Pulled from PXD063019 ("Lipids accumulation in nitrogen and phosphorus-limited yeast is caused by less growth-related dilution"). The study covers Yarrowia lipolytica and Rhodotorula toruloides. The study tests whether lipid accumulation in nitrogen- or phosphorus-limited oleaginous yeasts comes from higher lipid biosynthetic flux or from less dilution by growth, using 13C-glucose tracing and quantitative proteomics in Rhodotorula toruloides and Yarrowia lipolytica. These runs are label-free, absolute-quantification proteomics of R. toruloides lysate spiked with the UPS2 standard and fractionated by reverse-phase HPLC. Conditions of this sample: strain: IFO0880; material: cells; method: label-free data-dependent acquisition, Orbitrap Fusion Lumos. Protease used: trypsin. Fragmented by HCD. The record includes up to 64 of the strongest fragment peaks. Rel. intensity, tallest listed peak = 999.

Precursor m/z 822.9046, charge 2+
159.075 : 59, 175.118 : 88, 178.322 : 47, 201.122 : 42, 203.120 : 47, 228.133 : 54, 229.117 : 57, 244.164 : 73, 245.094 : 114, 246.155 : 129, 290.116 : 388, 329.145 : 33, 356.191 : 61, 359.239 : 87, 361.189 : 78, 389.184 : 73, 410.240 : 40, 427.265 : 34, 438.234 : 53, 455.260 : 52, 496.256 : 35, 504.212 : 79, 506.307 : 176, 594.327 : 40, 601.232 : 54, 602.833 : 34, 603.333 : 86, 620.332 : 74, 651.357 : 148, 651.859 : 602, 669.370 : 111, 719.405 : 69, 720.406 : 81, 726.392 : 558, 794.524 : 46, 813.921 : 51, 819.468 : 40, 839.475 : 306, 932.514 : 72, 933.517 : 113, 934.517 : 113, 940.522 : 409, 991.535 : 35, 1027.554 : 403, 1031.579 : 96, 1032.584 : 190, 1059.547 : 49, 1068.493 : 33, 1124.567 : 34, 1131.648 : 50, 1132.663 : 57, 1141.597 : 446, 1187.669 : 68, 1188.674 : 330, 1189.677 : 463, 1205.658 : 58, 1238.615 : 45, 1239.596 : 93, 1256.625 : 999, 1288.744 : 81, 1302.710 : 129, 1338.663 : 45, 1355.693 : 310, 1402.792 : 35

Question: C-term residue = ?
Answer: Residue: arginine (R).

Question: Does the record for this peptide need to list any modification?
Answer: No, none to report.

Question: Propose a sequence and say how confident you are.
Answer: TGMVDNSTLGYFIAR (0.99)

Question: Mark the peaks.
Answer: y11 1256.625 | y6 726.392 | y10 1141.597 | y8 940.522 | y9 1027.554 | b3 290.116 | y12 1355.693 | y7 839.475 | y4 506.307 | y2 246.155 | y5 669.370 | y11-NH3 1239.596 | y1 175.118 | y3 359.239 | b5 504.212 | a4 361.189 | b4 389.184 | b2 159.075 | b6-NH3 601.232 | y11-H2O 1238.615 | y12-NH3 1338.663 | y10-NH3 1124.567 | int(VDN) 329.145